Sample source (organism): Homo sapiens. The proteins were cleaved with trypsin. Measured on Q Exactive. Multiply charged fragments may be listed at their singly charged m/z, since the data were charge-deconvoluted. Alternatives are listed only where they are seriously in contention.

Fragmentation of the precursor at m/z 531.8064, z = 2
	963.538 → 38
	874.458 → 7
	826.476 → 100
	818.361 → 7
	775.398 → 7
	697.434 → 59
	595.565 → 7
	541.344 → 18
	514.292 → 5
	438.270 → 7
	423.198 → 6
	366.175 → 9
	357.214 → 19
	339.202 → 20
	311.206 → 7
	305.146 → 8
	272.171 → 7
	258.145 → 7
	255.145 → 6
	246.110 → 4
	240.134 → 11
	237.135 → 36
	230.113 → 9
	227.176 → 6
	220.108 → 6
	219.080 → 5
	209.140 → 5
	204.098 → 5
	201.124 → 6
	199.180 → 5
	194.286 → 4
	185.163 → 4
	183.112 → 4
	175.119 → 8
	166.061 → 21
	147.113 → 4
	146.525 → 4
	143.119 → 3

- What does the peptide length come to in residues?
  A total of 10 residues.

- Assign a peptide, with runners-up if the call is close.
  VHEGVAVVPR (99%)

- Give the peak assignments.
  y1: 175.119
y2: 272.171
y5: 541.344
y7: 697.434
y8: 826.476
y9: 963.538
b2: 237.135
b3: 366.175
b4: 423.198
y2-NH3: 255.145
a2: 209.140

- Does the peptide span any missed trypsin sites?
  Count: 0.